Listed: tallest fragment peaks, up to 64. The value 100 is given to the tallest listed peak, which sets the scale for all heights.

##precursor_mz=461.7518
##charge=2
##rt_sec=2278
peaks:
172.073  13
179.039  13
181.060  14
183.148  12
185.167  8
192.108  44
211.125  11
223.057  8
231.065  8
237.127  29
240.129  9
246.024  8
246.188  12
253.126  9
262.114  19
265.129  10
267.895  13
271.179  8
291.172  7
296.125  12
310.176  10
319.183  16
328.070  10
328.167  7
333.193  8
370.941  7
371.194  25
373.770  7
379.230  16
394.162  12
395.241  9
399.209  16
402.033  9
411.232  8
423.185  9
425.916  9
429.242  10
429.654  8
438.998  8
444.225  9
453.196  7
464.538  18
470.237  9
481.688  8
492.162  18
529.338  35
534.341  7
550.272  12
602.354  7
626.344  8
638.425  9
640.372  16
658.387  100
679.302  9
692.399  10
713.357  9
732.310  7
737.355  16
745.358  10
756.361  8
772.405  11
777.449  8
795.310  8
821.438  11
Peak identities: 529.338 is y4, 658.387 is y5 +E, 821.438 is y6 +Y, 411.232 is y6++, 394.162 is b3 +TYE, 640.372 is y5-H2O, 237.127 is a2
Rank 1: TYELLQR
ID confidence: medium, 70%

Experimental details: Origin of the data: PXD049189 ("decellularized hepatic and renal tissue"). The sample was obtained from Mus musculus. Proteins were proteolysed with trypsin. MS/MS acquired on impact II.